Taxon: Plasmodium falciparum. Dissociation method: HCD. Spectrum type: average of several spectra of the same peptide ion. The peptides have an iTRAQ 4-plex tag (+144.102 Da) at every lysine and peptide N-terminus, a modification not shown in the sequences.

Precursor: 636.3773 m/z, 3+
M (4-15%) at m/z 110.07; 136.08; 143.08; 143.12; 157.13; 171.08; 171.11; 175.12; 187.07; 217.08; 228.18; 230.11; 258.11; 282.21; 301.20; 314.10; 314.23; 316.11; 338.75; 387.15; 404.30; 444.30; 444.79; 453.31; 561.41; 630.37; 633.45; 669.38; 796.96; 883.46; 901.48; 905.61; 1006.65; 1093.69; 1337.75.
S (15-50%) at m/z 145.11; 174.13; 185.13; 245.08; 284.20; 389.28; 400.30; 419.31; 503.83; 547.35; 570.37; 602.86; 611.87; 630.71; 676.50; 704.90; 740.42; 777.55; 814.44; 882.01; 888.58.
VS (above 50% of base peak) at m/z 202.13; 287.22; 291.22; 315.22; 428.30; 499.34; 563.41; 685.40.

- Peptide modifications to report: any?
  The answer is no.

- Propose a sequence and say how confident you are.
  {"GILAADESTQTIKK": "99%"}

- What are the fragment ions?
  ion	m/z
y1	291.22
y2	563.41
y2^2+	282.21
y3	676.50
y3^2+	338.75
y4	777.55
y4^2+	389.28
y5	905.61
y5^2+	453.31
y6	1006.65
y6^2+	503.83
y7	1093.69
y7^2+	547.35
y8^2+	611.87
y9	1337.75
y9^2+	669.38
y10^2+	704.90
y11^2+	740.42
y12^2+	796.96
b1	202.13
b2	315.22
b3	428.30
b4	499.34
b5	570.37
b6	685.40
b7	814.44
b8	901.48
y5-NH3	888.58
y5-H2O^2+	444.30
y5-NH3^2+	444.79
y8-H2O^2+	602.86
b8-H2O	883.46
a1	174.13
a2	287.22
a3	400.30
precursor-H2O^3+	630.37
precursor-NH3^3+	630.71
internal-AA	143.08
internal-LA-CO	157.13
internal-LA	185.13
internal-AD	187.07
internal-ES	217.08
internal-TQ	230.11
internal-DE	245.08
internal-AAD	258.11
internal-ADE	316.11
internal-AADE	387.15
cleaved tag	145.11

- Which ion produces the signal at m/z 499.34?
  The ion at m/z 499.34 is b4, corresponding to the first 4 residues (GILA), charge 1+.